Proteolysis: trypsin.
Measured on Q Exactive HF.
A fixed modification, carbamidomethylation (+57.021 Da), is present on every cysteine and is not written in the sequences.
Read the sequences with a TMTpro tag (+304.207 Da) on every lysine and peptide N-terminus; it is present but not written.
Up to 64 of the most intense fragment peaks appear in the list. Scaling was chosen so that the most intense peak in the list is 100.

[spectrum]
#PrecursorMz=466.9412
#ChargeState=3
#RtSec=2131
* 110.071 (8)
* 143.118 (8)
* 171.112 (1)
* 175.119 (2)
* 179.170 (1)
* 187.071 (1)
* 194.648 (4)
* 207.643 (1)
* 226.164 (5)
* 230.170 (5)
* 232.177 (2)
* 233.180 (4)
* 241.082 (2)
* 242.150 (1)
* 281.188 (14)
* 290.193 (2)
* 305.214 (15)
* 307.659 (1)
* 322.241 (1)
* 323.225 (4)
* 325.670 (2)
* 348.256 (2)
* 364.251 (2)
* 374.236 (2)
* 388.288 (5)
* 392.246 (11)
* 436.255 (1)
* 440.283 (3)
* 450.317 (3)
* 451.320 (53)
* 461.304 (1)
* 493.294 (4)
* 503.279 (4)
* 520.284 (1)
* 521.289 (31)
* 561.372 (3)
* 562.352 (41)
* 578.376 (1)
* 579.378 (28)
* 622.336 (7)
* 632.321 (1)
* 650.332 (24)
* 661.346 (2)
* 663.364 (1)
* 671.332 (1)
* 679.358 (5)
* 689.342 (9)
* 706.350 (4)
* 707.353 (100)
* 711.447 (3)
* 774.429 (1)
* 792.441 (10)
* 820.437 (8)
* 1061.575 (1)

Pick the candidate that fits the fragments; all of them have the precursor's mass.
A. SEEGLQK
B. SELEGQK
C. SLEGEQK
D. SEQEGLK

A - SEEGLQK. How many b and y ions does each candidate match? 9 for A, 7 for B, 6 for C and 4 for D.

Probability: 99%
Peaks accounted for: 143.118 = int. GL-CO, 171.112 = int. GL, 187.071 = int. EG, 226.164 = y1^2+, 242.150 = int. LQ, 290.193 = y2^2+, 305.214 = tag ion, 364.251 = a1, 392.246 = b1, 451.320 = y1, 493.294 = a2, 503.279 = b2-H2O, 521.289 = b2, 561.372 = y2-H2O, 562.352 = y2-NH3, 579.378 = y2, 622.336 = a3, 632.321 = b3-H2O, 650.332 = b3, 679.358 = a4, 689.342 = b4-H2O, 707.353 = b4, 792.441 = a5, 820.437 = b5